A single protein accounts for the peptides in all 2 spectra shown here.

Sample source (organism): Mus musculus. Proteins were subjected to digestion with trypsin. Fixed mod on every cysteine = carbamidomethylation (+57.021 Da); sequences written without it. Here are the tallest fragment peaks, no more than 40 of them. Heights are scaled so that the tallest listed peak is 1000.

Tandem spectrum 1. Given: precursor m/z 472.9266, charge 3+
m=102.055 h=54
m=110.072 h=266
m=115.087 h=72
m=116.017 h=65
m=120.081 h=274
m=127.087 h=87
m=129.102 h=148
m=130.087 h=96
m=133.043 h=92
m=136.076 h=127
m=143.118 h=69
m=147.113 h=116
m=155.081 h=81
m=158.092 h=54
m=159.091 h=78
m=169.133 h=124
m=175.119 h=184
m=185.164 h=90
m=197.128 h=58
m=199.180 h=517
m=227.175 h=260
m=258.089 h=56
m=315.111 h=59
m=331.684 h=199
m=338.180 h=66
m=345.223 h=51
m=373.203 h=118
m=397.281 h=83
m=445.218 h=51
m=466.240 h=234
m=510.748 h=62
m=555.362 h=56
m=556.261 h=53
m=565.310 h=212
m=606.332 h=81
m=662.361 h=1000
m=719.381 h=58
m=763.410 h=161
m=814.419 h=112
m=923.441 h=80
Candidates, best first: {"LLLGPCTPVQYR": 0.99}
Peak labels: {"175.119": "y1", "338.180": "y2", "466.240": "y3", "565.310": "y4", "662.361": "y5", "331.684": "y5++", "763.410": "y6", "923.441": "y7", "510.748": "y8++", "227.175": "b2", "397.281": "b4", "158.092": "y1-NH3", "373.203": "y6-H2O++", "199.180": "a2", "127.087": "internal-GP-CO", "155.081": "internal-GP", "169.133": "internal-PV-CO", "197.128": "internal-PV", "258.089": "internal-PC", "315.111": "internal-GPC", "133.043": "C(cam) immonium", "136.076": "Y immonium"}

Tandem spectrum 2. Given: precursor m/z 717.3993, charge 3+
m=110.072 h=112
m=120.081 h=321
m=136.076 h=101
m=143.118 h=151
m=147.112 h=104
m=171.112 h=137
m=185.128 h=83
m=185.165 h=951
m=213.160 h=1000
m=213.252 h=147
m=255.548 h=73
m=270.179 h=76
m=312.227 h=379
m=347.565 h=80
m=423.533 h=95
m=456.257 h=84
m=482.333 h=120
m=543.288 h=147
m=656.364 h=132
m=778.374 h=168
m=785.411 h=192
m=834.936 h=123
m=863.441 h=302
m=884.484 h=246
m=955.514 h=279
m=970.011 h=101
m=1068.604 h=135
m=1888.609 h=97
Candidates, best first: {"VIVIGIGNSGGDLAVEISHTAK": 0.99}
Peak labels: {"147.112": "y1", "456.257": "y4", "543.288": "y5", "656.364": "y6", "785.411": "y7", "884.484": "y8", "955.514": "y9", "1068.604": "y10", "834.936": "y17++", "863.441": "y18++", "213.160": "b2", "312.227": "b3", "482.333": "b5", "185.165": "a2", "143.118": "internal-IG-CO", "171.112": "internal-IG", "185.128": "internal-LA", "270.179": "internal-VIG", "110.072": "H immonium"}

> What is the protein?
Flavin-containing monooxygenase 5 (Fmo5, P97872).

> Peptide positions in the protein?
VIVIGIGNSGGDLAVEISHTAK (188-209), LLLGPCTPVQYR (463-474).

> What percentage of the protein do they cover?
6% (34 of 533 residues).